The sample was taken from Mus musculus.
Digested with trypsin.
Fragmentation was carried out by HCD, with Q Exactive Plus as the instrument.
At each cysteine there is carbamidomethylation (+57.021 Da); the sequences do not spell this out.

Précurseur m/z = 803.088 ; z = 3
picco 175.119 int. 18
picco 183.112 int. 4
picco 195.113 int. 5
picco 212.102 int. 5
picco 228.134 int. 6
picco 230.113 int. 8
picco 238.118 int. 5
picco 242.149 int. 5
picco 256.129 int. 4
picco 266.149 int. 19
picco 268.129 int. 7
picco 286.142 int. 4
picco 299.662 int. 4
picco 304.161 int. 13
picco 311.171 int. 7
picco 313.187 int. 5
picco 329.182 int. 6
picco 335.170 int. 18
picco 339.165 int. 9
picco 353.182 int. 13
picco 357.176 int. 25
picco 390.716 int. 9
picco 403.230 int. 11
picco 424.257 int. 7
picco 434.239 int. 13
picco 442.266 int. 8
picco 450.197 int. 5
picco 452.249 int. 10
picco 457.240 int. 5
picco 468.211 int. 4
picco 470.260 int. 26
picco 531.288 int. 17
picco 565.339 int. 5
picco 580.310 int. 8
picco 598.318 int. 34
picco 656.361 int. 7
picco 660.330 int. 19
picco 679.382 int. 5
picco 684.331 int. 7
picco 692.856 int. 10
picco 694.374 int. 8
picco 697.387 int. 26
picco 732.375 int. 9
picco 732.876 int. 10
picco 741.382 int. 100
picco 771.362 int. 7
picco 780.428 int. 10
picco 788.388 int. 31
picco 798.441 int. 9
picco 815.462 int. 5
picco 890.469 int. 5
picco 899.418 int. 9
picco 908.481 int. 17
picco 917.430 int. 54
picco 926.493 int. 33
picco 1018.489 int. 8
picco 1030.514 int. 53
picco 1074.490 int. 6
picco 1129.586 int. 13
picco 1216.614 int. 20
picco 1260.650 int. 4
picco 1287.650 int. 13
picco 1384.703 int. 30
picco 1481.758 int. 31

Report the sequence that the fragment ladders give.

The precursor ion (m/z 803.088, charge 3+) has a neutral mass of 2406.242 Da.

y series from the C-terminal end, starting value H2O + H+ (19.018):
y1 175.119: +156.101 = R
y2 304.161: +129.042 = E
y3 403.230: +99.069 = V
y4 531.288: +128.058 = Q
y5 660.330: +129.042 = E
y6 788.388: +128.058 = Q
y7 917.430: +129.042 = E
y8 1030.514: +113.084 = L/I
y9 1129.586: +99.072 = V
y10 1216.614: +87.028 = S
y11 1287.650: +71.036 = A
y12 1384.703: +97.053 = P
y13 1481.758: +97.055 = P
Whole peptide (MH+) minus the last y ion: 925.49 = unidentified residues

The b series goes from the N-terminus, and its starting value is a proton (1.007):
b? 286.142: +285.135 = possibly E + R, or V + W
b? 357.176: +71.034 = A
b? 470.260: +113.084 = L/I
b? 598.318: +128.058 = Q
b? 697.387: +99.069 = V
b? 798.441: +101.054 = T
b? 926.493: +128.052 = Q

What the steps support is <285.135>ALQVTQPPASVLEQEQVER; they leave the rest open. Any L could be I.

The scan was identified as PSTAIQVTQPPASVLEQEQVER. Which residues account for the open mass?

The gap of 285.135 is PST, calculated 285.132.
Calculated mass 2406.239 Da; observed 2406.242 Da.

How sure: high, 99%
Identified fragments: 741.382 y13 2+, 917.430 y7, 1030.514 y8, 598.318 b6, 926.493 b9, 1481.758 y13, 788.388 y6, 1384.703 y12, 470.260 b5, 697.387 b7, 357.176 b4, 1216.614 y10, 660.330 y5, 266.149 y4 2+, 175.119 y1, 908.481 b9-H2O, 531.288 y4, 1287.650 y11, 304.161 y2, 1129.586 y9, 353.182 int PPAS, 403.230 y3, 732.876 y13-NH3 2+, 692.856 y12 2+, 452.249 b5-H2O, 780.428 b8-H2O, 339.165 b4-H2O, 732.375 y13-H2O 2+, 899.418 y7-H2O, 798.441 b8, 442.266 a5, 230.113 int TQ, 580.310 b6-H2O, 268.129 b3-H2O, 771.362 y6-NH3, 329.182 a4, 228.134 int QV, 313.187 int AIQ, 238.118 int PAS-H2O, 457.240 int QVTQ, 242.149 int IQ, 679.382 b7-H2O, 195.113 int PP, 212.102 int TQ-H2O, 1260.650 b13-H2O, 256.129 int PAS, 286.142 b3